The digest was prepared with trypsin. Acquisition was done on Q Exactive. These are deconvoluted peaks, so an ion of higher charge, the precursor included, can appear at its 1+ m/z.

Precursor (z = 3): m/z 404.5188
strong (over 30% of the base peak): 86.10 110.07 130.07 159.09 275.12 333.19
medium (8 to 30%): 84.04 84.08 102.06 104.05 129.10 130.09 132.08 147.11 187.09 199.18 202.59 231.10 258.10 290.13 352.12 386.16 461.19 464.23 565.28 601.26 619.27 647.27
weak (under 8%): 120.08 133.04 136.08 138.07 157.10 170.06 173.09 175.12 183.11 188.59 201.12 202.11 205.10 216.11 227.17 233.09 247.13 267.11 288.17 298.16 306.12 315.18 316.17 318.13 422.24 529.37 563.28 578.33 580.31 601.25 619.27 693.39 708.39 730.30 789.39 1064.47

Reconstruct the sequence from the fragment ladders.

A precursor at m/z 404.5188 with charge 3+ means a neutral mass of 1210.535 Da.

y series, C-terminal residue first, counted from water plus a proton (19.018):
y1 147.11: +128.09 = K
y2 333.19: +186.08 = W
y3 464.23: +131.04 = M
y4 565.28: +101.05 = T
The whole peptide (MH+) lies 646.26 above the last y ion, matching a gap, not read here

b ions: N-terminus first, starting mass one proton (1.007):
b2 275.12: +274.11 = perhaps H + H
b? 461.19: +186.07 = tentatively W, or A + D, or E + G, order unknown
b? 647.27: +186.08 = W

So far the sequence reads (274.11 Da)(186.07 Da)WTMWK, with masses in place of the unread parts.

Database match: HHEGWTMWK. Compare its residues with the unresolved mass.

The gap of 274.11 is HH, calculated 274.118.
The gap of 186.07 is EG, calculated 186.064.
Calculated mass 1210.534 Da; observed 1210.535 Da.

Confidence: 99%
Marked peaks:
- imm W, 159.09
- imm H, 110.07
- b2, 275.12
- y2, 333.19
- y1-18, 129.10
- y1, 147.11
- imm K-17, 84.08
- a5, 619.27
- y4, 565.28
- y1-17, 130.09
- b5, 647.27
- y3, 464.23
- b4, 461.19
- imm M, 104.05
- b3-18, 386.16
- imm E, 102.06
- b4^2, 231.10
- int MW-28, 290.13
- imm E-18, 84.04
- b3^2, 202.59
- y2-17, 316.17
- int TM-28, 205.10
- y2-18, 315.18
- int MW, 318.13
- int TM, 233.09
- b2^2, 138.07
- int HE, 267.11
- a2, 247.13
- b6-18, 730.30